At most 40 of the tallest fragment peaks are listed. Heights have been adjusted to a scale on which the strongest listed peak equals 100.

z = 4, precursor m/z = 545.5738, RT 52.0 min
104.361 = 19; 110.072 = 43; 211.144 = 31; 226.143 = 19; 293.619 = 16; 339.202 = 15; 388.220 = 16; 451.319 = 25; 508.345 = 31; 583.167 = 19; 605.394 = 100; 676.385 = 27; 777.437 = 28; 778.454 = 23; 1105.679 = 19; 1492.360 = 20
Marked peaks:
ion	m/z
PL internal	211.14
PLQ internal	339.20
y1	451.32
y2	508.35
y3	605.39
b3	676.39
b4	777.44
Best match: [+304.2071]-LEETLAQFPLQPGK[+304.2071]
P(correct): 0.90
Cleavages seen: 5 of 13
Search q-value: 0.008
Protein: Trafficking protein particle complex subunit 9 (Trappc9, Q3U0M1)
Protein positions: 771-784
Organism: Mus musculus

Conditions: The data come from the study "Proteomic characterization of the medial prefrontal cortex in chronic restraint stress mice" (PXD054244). The specimen is from Mus musculus. Medial prefrontal cortex lysed in SDS buffer with protease inhibitors, reduced with DTT, alkylated with iodoacetamide, acetone precipitated, digested, TMT labelled; LC-MS/MS on Orbitrap Fusion Lumos. Recorded for this sample: material: medial prefrontal cortex. Protease for the digest: trypsin. Which instrument? Orbitrap Fusion Lumos.